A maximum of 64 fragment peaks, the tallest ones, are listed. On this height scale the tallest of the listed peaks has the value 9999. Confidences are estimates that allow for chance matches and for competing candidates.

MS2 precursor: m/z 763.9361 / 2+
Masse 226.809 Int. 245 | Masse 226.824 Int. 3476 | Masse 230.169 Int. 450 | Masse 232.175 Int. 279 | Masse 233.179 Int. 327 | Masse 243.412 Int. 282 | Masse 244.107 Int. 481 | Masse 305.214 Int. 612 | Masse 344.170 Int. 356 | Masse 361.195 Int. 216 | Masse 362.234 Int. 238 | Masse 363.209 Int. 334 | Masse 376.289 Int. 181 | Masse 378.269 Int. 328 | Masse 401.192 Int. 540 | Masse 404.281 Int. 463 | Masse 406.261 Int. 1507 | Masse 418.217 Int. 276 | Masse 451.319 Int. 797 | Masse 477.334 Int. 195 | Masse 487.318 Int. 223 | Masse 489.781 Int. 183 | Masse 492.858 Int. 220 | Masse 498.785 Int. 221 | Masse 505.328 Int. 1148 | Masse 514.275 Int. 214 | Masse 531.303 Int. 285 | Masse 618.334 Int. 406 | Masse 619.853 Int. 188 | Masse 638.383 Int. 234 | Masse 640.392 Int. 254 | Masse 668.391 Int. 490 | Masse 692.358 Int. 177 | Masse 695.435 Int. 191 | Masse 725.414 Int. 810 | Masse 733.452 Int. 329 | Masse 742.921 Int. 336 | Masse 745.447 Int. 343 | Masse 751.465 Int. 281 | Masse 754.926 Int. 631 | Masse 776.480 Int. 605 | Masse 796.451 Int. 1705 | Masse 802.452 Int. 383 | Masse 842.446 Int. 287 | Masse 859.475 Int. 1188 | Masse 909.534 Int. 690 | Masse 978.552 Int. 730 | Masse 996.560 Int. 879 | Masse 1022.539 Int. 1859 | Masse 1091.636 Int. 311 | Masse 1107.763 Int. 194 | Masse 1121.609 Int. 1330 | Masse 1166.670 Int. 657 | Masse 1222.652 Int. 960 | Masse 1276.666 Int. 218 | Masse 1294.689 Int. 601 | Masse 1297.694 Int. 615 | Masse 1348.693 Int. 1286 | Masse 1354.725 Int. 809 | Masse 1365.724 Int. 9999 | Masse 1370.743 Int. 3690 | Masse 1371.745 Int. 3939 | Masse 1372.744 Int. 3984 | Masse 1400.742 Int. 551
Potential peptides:
1. (+304.21)-TVYGALSLGWR, near certain
Elemental formula: C65[13C]7H112N16[15N]2O18; Matched intensity: 33%; Backbone bonds with an ion: 9 of 10; Source protein: Molybdopterin oxidoreductase (Bd1609, Q6MML8); Observed mass: 1525.858 Da; Residues whose order the peaks leave open: W10-R11
Fragment matches: 1022.539 is y9, 796.451 is b5, 406.261 is b1, 1121.609 is y10, 859.475 is y8, 505.328 is b2, 996.560 is b7, 725.414 is b4, 978.552 is b7-H2O, 909.534 is b6, 1166.670 is b9, 754.926 is precursor-H2O^2, 305.214 is tag ion, 401.192 is y3-NH3, 668.391 is b3, 618.334 is y5, 802.452 is y7, 344.170 is y2-NH3, 378.269 is a1, 1091.636 is b8-H2O, 842.446 is y8-NH3, 531.303 is y4, 418.217 is y3, 640.392 is a3, 487.318 is b2-H2O, 361.195 is y2, 514.275 is y4-NH3, 477.334 is a2

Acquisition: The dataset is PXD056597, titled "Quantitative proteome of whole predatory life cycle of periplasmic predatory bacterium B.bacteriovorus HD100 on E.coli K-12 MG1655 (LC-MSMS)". The sample was prepared from Bdellovibrio bacteriovorus HD100. Experimental condition: strain: HD100 and K-12 MG1655; material: cell pellet; genotype: wild type; medium: Ca/HEPES buffer. Proteins were digested with trypsin. Instrument = Orbitrap Fusion Lumos.